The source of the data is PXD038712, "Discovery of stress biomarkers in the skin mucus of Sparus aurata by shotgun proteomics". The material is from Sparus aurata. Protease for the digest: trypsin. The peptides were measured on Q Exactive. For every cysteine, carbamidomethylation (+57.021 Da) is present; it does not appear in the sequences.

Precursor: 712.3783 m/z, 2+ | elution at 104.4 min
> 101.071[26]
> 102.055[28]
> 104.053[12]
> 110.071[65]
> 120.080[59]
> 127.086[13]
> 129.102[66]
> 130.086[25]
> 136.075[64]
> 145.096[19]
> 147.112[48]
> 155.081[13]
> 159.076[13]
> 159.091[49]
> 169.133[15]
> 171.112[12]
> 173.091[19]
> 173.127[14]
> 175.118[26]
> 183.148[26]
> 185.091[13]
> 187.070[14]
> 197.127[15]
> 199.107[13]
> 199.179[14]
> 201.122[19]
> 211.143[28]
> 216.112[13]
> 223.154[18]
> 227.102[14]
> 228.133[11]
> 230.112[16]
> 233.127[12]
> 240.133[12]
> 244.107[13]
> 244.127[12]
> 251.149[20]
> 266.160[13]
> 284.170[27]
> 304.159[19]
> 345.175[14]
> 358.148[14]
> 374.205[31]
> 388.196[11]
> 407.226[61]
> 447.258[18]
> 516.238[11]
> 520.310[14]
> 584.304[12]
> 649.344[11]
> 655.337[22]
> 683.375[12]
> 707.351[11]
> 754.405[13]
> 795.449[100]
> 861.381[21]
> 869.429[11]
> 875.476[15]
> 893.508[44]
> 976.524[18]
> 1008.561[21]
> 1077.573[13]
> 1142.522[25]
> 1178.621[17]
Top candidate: TAGWNVPMGLIHK (0.99)
Modified residues: none | Elemental formula: C65H102N18O16S | Error: -1.5 ppm | Explained intensity: 35% | Backbone bonds with an ion: 6 of 12 | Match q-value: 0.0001 | Neutral mass: 1422.742 Da | Stretches of unproven order: T1-A2, N5-V6, P7-I11
Fragment assignments:
> 101.071[26] n/a
> 102.055[28] n/a
> 104.053[12] immonium M
> 110.071[65] immonium H
> 120.080[59] n/a
> 127.086[13] n/a
> 129.102[66] y1-H2O
> 130.086[25] y1-NH3
> 136.075[64] n/a
> 145.096[19] a2
> 147.112[48] y1
> 155.081[13] b2-H2O
> 159.076[13] n/a
> 159.091[49] immonium W
> 169.133[15] n/a
> 171.112[12] n/a
> 173.091[19] b2
> 173.127[14] n/a
> 175.118[26] n/a
> 183.148[26] n/a
> 185.091[13] n/a
> 187.070[14] n/a
> 197.127[15] n/a
> 199.107[13] n/a
> 199.179[14] n/a
> 201.122[19] n/a
> 211.143[28] n/a
> 216.112[13] n/a
> 223.154[18] n/a
> 227.102[14] n/a
> 228.133[11] n/a
> 230.112[16] b3
> 233.127[12] n/a
> 240.133[12] n/a
> 244.107[13] n/a
> 244.127[12] n/a
> 251.149[20] n/a
> 266.160[13] y2-H2O
> 284.170[27] y2
> 304.159[19] n/a
> 345.175[14] n/a
> 358.148[14] GWN internal
> 374.205[31] n/a
> 388.196[11] n/a
> 407.226[61] n/a
> 447.258[18] n/a
> 516.238[11] n/a
> 520.310[14] n/a
> 584.304[12] n/a
> 649.344[11] PMGLIH internal
> 655.337[22] n/a
> 683.375[12] n/a
> 707.351[11] n/a
> 754.405[13] n/a
> 795.449[100] y7
> 861.381[21] n/a
> 869.429[11] n/a
> 875.476[15] n/a
> 893.508[44] n/a
> 976.524[18] n/a
> 1008.561[21] y9
> 1077.573[13] n/a
> 1142.522[25] n/a
> 1178.621[17] n/a